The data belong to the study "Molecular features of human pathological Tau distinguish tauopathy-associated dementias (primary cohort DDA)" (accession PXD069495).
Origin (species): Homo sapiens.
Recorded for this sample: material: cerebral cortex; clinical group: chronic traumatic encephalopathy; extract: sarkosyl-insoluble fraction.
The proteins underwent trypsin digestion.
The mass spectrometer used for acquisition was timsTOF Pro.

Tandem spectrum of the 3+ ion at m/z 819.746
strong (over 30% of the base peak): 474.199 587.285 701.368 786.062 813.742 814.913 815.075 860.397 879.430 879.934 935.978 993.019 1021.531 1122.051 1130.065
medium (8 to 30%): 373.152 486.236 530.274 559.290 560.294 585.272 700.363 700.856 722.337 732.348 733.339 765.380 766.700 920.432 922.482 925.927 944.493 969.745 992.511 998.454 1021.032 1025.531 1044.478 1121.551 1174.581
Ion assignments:
935.978  y15++
587.285  b5+
879.934  y14++ isotope
786.062  y19+++
813.742  p-H2O+++
814.913  y13++
474.199  b4+
879.430  y14++
1130.065  y18++
1122.051  y18-NH3++ isotope
993.019  y16++ isotope
765.380  y12++
1021.032  y17++
700.856  y11++
486.236  int. PW[+31.9898]GI
700.363  b6+
992.511  y16++
530.274  y8++
922.482  y7+
559.290  a5+
1121.551  y18-NH3++
373.152  int. PW[+31.9898]G
Peptide call: TPW[+31.9898]GIIEVENLNHC[+71.0371]EFALLR
Confidence: 90%
Elemental formula: C110H169N29O33S
Theoretical neutral mass: 2456.2158 Da
Species: Homo sapiens
Neutral mass: 2456.216 Da
Stretches of unproven order: N10-N12, C14-R20